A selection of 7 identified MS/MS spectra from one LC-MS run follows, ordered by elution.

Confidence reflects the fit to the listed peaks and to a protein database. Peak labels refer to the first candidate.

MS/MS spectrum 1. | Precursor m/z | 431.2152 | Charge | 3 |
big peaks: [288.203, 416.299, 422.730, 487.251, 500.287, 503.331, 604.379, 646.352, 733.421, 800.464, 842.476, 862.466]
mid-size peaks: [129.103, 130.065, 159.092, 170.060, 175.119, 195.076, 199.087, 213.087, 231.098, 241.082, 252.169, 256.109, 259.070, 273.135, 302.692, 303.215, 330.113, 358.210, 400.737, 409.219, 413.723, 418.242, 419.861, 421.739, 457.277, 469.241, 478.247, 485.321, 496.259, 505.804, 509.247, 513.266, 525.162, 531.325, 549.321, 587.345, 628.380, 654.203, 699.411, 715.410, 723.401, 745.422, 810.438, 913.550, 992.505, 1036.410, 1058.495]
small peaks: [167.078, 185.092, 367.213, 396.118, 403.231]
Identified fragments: y1 = 175.12, y2 = 303.22, y3 = 416.30, y4 = 503.33, y4(2+) = 252.17, y5 = 604.38, y5(2+) = 302.69, y6 = 733.42, y6(2+) = 367.21, y7 = 862.47, y8(2+) = 496.26, y4-H2O = 485.32, y6-H2O = 715.41, y6-H2O(2+) = 358.21, y7-H2O(2+) = 422.73, y8-H2O(2+) = 487.25, a2 = 273.14, internal ET-H2O = 213.09, internal ET = 231.10, imm. W = 159.09
Peptide candidates: {"NWEEETSLKR": "99%"}
PTMs: none | Share of listed intensity explained: 45% | Backbone bonds with an ion: 8 of 9
Likely co-fragmented peptide: EM[Oxidation]AVPVDLKDR, charge 3, m/z 430.23; its peaks: y3 = 418.24, y4 = 531.33, y5 = 646.35, y6 = 745.42, y7 = 842.48

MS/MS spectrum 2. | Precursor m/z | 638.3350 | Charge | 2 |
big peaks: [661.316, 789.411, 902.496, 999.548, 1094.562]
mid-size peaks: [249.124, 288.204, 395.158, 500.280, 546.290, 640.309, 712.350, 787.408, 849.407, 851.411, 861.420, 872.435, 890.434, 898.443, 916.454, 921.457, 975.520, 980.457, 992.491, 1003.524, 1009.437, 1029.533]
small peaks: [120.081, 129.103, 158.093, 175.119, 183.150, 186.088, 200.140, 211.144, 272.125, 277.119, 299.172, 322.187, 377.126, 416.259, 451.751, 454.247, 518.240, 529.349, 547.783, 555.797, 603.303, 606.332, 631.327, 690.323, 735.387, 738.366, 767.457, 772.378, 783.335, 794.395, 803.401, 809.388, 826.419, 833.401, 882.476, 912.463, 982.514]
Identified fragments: y1 = 175.12, y2 = 288.20, y4 = 546.29, y5 = 661.32, y6 = 789.41, y7 = 902.50, y7(2+) = 451.75, y8 = 999.55, y8(2+) = 500.28, b2 = 277.12, y1-NH3 = 158.09, y6-NH3 = 772.38, y8-NH3 = 982.51, y9-H2O(2+) = 555.80, b5-H2O(2+) = 299.17, a2 = 249.12, internal PL-CO = 183.15, internal PL = 211.14, internal PLKDEE = 712.35, imm. F = 120.08
Peptide candidates: {"FEPLKDEELR": "99%"}
PTMs: none | Share of listed intensity explained: 50% | Backbone bonds with an ion: 7 of 9
Likely co-fragmented peptide: DGVVSETQPDDTHIQLR, charge 3, m/z 637.31; its peaks: b3 = 272.13, y3 = 416.26, y4 = 529.35, y6 = 767.46, y7 = 882.48, y9 = 1094.56

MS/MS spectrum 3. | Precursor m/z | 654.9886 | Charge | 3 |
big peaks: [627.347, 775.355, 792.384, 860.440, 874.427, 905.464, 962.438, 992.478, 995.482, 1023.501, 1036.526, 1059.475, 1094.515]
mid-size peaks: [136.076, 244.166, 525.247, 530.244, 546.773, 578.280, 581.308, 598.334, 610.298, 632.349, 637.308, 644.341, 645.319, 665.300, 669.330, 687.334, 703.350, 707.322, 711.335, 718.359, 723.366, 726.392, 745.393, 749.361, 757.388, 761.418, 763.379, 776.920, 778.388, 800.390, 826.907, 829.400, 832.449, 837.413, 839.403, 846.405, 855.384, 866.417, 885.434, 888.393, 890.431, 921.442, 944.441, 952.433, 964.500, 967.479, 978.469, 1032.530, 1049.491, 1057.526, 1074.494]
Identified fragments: y6 = 718.36, y9 = 1059.48, y9(2+) = 530.24, y13(2+) = 775.36, y14(2+) = 839.40
Peptide candidates: {"DGIKLETFPDEERNDGK": "90%"}
PTMs: none | Share of listed intensity explained: 10% | Backbone bonds with an ion: 4 of 16 | Source protein: AMP-binding enzyme domain-containing protein (BN1205_094230, B6KA83) | Location: 226-242 | Protein's organism: Toxoplasma gondii

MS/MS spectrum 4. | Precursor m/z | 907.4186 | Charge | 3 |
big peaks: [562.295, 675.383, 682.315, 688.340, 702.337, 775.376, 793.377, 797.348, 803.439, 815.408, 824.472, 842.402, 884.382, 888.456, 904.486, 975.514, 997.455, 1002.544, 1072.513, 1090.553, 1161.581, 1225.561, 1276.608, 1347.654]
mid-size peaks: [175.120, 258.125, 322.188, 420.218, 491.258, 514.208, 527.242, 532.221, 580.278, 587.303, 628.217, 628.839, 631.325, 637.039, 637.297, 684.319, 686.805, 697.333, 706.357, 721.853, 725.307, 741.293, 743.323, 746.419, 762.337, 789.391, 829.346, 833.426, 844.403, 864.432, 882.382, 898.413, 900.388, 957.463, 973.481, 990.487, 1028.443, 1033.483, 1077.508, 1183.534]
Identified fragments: y1 = 175.12, y4 = 420.22, y5 = 491.26, y6 = 562.30, y7 = 675.38, y8 = 746.42, y9 = 803.44, y10 = 904.49, y11 = 975.51, y12 = 1090.55, y13 = 1161.58, y14 = 1276.61, y15 = 1347.65, b6 = 532.22, b9 = 829.35, b10 = 900.39, b6-H2O = 514.21, b10-H2O = 882.38
Peptide candidates: {"AC[Carbamidomethyl]AGATPEAATGSEVADADATGALAASTGR": "99%"}
PTMs: carbamidomethylation on C2 | Share of listed intensity explained: 41% | Backbone bonds with an ion: 16 of 29

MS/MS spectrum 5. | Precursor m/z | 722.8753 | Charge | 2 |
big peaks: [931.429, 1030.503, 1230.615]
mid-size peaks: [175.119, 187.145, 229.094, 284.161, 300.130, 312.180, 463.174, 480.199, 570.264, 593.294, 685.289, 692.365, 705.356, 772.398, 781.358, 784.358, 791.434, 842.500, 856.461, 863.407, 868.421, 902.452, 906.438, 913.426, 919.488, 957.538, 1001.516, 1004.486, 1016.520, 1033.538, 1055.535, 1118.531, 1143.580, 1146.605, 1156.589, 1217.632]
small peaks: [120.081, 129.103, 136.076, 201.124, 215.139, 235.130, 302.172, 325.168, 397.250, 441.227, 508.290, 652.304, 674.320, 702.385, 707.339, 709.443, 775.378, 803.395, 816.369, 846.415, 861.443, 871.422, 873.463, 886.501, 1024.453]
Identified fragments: y1 = 175.12, y2 = 312.18, y4 = 570.26, y5 = 685.29, y6 = 784.36, y7 = 931.43, y8 = 1030.50, y9 = 1143.58, y10 = 1230.62, b2 = 215.14, b3 = 302.17, y7-H2O = 913.43, b3-H2O = 284.16, b4-H2O = 397.25, a2 = 187.15, internal LS = 201.12, imm. F = 120.08
Peptide candidates: {"TLSLVFVDEEHR": "99%"}
PTMs: none | Share of listed intensity explained: 50% | Backbone bonds with an ion: 9 of 11

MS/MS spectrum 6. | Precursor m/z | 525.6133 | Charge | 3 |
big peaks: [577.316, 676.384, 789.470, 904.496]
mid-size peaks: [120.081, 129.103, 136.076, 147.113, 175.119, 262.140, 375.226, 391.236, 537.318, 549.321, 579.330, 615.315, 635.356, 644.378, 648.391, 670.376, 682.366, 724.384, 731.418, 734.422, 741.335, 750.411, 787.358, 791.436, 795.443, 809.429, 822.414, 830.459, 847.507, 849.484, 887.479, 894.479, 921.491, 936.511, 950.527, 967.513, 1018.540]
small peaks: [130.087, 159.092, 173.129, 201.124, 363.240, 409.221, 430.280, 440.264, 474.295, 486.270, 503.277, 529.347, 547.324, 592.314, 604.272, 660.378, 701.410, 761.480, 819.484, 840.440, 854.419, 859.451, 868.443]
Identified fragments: y1 = 175.12, y3 = 409.22, y5 = 579.33, y8 = 822.41, y9 = 921.49, y10 = 1018.54, imm. Y = 136.08
Peptide candidates: {"DTLNIPVGGEGLYAR": "90%"}
PTMs: none | Share of listed intensity explained: 9% | Backbone bonds with an ion: 6 of 14 | Source protein: Putative transmembrane protein (BN1205_025590, B6KJ93) | Location: 96-110 | Protein's organism: Toxoplasma gondii
Likely co-fragmented peptide: YGWDVLAAR, charge 2, m/z 525.78; its peaks: y4 = 430.28, y5 = 529.35, y6 = 644.38, y7 = 830.46, y8 = 887.48

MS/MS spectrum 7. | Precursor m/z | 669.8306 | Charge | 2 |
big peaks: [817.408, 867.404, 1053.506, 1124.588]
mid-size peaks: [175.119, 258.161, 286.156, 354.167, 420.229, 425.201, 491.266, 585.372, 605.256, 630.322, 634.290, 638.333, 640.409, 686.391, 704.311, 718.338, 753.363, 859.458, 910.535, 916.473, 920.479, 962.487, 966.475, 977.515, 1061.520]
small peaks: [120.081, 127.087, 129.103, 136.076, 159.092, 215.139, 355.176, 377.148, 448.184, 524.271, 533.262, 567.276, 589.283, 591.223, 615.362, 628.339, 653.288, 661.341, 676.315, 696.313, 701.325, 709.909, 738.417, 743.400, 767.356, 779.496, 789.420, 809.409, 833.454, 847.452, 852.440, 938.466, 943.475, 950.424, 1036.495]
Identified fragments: y3 = 420.23, y4 = 491.27, y5 = 638.33, y6 = 753.36, y7 = 867.40, y8 = 966.48, y9 = 1053.51, b2 = 286.16, b6 = 701.33, y1-H2O = 129.10, y7-H2O(2+) = 425.20, b3-H2O = 355.18, a2 = 258.16, internal NDF = 377.15, internal NDFA = 448.18, imm. F = 120.08, imm. W = 159.09
Peptide candidates: {"VWSVNDFAC[Carbamidomethyl]LK": "99%"}
PTMs: carbamidomethylation on C9 | Share of listed intensity explained: 46% | Backbone bonds with an ion: 7 of 10 | Source protein: U4/U6 small nuclear ribonucleoprotein, putative (BN1205_103410, B9QJJ0) | Location: 643-653 | Protein's organism: Toxoplasma gondii
Likely co-fragmented peptide: HAMNLEAVNTYEGTHDIHALILGR, charge 4, m/z 669.59; its peaks: y1 = 175.12, b5 = 567.28, b6 = 696.31, b7 = 767.36, y7 = 779.50

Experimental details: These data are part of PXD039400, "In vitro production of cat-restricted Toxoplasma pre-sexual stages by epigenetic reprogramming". Species in the dataset: Homo sapiens and Toxoplasma gondii RH. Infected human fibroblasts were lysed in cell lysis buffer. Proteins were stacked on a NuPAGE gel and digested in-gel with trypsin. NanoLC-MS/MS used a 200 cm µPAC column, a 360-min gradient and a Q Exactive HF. Sample details: strain: RH AP2XII-1 mAID / AP2XI-2 mAID; material: infected human foreskin fibroblast cells; genotype: AP2XII-1 and AP2XI-2 conditional double knockdown (auxin-inducible degron); treatment: indole-3-acetic acid (AP2 depletion); time: 48 h; medium: DMEM with 10% fetal bovine serum. The enzyme used for digestion was trypsin. Instrument | Q Exactive HF.